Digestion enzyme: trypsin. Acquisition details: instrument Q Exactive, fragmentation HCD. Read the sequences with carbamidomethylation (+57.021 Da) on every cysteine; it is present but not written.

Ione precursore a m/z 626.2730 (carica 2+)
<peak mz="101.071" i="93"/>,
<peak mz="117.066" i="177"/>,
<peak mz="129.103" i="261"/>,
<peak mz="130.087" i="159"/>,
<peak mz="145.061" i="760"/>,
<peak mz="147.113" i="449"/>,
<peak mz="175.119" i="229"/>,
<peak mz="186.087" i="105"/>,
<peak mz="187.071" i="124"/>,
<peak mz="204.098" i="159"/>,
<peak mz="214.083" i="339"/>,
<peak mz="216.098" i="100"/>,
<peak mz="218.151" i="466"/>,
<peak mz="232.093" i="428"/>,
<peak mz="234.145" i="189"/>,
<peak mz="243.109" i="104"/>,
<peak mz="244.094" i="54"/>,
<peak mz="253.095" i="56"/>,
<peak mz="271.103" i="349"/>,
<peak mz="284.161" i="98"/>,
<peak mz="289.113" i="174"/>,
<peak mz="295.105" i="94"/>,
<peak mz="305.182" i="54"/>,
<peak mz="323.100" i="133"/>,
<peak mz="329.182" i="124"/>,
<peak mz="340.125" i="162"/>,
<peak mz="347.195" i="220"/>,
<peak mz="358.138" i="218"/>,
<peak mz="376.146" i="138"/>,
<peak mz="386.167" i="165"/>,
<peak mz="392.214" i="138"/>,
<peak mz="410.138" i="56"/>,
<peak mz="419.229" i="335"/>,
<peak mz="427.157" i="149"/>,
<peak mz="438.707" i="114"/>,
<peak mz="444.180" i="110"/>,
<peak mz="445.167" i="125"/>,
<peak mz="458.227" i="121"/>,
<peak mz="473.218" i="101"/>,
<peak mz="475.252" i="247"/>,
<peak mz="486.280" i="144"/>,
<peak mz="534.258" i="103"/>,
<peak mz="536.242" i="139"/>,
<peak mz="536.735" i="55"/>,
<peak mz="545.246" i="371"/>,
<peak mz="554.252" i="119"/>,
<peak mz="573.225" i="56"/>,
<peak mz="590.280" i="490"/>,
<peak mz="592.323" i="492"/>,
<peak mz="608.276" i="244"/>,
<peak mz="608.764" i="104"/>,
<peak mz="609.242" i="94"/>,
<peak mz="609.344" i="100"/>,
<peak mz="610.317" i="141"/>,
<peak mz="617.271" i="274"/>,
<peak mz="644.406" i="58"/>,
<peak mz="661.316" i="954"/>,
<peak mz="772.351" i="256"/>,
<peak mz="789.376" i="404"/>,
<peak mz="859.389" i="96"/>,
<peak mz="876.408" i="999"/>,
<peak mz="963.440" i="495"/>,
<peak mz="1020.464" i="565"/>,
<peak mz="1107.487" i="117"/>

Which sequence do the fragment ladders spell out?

For the precursor at m/z 626.2730 in charge state 2+, the neutral mass is 1250.531 Da.

y ladder, starting at 19.018 for water plus a proton, read from the C-terminus:
y1 147.113: +128.095 = K
y2 218.151: +71.038 = A
y3 347.195: +129.044 = E
y4 475.252: +128.057 = Q
y5 590.280: +115.028 = D
y6 661.316: +71.036 = A
y7 789.376: +128.060 = Q
y8 876.408: +87.032 = S
y9 963.440: +87.032 = S
y10 1020.464: +57.024 = G
y11 1107.487: +87.023 = S
What remains between the final y ion and the whole peptide (MH+)? 144.05 = maybe G + S; order not shown

b ions, from the N-terminus, starting at a proton (1.007):
b2 145.061: +144.054 = maybe G + S; order not shown
b3 232.093: +87.032 = S
b4 289.113: +57.020 = G
b5 376.146: +87.033 = S

The steps fix [gap 144.054]SGSSQADQEAK, where a mass stands for residues that they leave open.

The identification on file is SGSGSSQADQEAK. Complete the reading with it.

SG weighs 144.053, for the gap of 144.054.
Total: 1250.537 Da calculated, 1250.531 Da from the precursor.

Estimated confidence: 90%
Matched peaks: y1 147.113; y2 218.151; y3 347.195; y4 475.252; y5 590.280; y6 661.316; y7 789.376; y8 876.408; y8²⁺ 438.707; y9 963.440; y10 1020.464; y11 1107.487; y11²⁺ 554.252; b2 145.061; b3 232.093; b4 289.113; b5 376.146; y1-H2O 129.103; y1-NH3 130.087; y3-H2O 329.182; y4-NH3 458.227; y7-NH3 772.351; y8-NH3 859.389; y9-H2O²⁺ 473.218; y11-H2O²⁺ 545.246; b3-H2O 214.083; b4-H2O 271.103; b5-H2O 358.138; b6-H2O 445.167; b7-H2O 573.225; a2 117.066; a3 204.098; parent-H2O²⁺ 617.271; internal AD 187.071; internal SQ 216.098; internal DQ 244.094; imm(Q) 101.071